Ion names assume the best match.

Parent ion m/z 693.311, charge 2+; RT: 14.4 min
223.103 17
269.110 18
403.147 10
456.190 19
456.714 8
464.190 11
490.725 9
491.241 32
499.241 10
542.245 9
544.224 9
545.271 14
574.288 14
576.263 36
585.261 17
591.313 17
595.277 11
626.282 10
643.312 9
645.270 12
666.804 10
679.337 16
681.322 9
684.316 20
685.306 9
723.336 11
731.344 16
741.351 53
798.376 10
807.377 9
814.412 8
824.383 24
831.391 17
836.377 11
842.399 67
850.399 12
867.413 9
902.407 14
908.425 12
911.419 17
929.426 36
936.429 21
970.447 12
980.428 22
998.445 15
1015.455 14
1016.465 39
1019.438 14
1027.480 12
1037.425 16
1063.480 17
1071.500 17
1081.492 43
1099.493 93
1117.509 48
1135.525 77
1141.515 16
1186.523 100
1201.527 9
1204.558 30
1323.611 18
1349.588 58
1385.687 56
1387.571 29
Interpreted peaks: 269.110 -> y2; 544.224 -> y5; 645.270 -> y6; 1135.525 -> y10; 741.351 -> b6; 842.399 -> b7; 929.426 -> b8; 1016.465 -> b9; 1117.509 -> b10; 1204.558 -> b11; 723.336 -> b6-H2O; 824.383 -> b7-H2O; 911.419 -> b8-H2O; 456.714 -> b8-NH3^2; 998.445 -> b9-H2O; 1099.493 -> b10-H2O; 1186.523 -> b11-H2O; 223.103 -> a2; 814.412 -> a7; 684.316 -> p-H2O^2
Top candidate: SYSKQFTSSTSY, 0.99
Mods: none
Chemical formula: C61H88N14O23
Theoretical neutral mass: 1384.6147 Da
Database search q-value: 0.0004
Taxon: Homo sapiens
Order taken from the database: S1-Y2, S3-F6

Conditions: Organism(s): Homo sapiens. The study maps the HLA class I immunopeptidome of mesothelioma to find candidate vaccine antigens such as cancer-testis antigens, endogenous retrovirus peptides and modified peptides. This deposit holds four pleural effusion cell samples, one per patient with epithelioid mesothelioma, each analysed once; there is no control group. The sample: material: pleural effusion cells; clinical group: epithelioid malignant pleural mesothelioma; extract: HLA class I peptides (W6/32 immunoprecipitation). No protease digestion was performed before the peptides were measured. For these measurements the instrument was Bruker Daltonics timsTOF series.